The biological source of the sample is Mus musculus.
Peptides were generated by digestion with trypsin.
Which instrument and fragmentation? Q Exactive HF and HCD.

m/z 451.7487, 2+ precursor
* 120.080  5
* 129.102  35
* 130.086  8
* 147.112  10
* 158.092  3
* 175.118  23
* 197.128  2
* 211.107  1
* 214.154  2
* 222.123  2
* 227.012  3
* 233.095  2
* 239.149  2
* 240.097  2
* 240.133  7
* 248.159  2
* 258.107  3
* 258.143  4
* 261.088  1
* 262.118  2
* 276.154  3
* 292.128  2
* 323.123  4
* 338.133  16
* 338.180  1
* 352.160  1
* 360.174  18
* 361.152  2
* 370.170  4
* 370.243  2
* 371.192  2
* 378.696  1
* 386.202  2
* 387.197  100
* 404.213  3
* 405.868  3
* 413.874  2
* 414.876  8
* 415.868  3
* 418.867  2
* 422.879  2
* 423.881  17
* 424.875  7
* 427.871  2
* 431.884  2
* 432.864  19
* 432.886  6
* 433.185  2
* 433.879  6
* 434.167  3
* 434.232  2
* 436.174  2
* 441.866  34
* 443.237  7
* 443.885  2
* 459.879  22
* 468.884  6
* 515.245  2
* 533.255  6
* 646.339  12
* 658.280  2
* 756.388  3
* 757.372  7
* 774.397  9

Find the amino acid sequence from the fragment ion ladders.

Taking the precursor at m/z 451.7487 with its charge of 2+, we get a neutral mass of 901.483 Da.

y series | from C-terminus | start H2O + H+ (19.018):
y1 147.112: +128.094 = K
y2 276.154: +129.042 = E
y3 404.213: +128.059 = Q
y4 533.255: +129.042 = E
y5 646.339: +113.084 = L/I
y6 774.397: +128.058 = Q
Difference between MH+ and the last y ion: 128.09 = K

b-ion ladder, read starting at the N-terminus, from a single proton (1.007):
b? 370.243: +369.236 = a gap, left open
b? 756.388: +386.145 = a gap, left open
MH+ minus water minus the last b ion: 128.09 = K

Result: KQIEQEK, 901.487 Da (calculated). The mass differences alone cannot distinguish L from I.

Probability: 99%
Matched peaks:
- 147.112: y1
- 276.154: y2
- 404.213: y3
- 533.255: y4
- 646.339: y5
- 774.397: y6
- 370.243: b3
- 756.388: b6
- 378.696: b6++
- 129.102: y1-H2O
- 130.086: y1-NH3
- 258.143: y2-H2O
- 386.202: y3-H2O
- 515.245: y4-H2O
- 757.372: y6-NH3
- 239.149: b2-H2O
- 240.133: b2-NH3
- 443.237: precursor-NH3++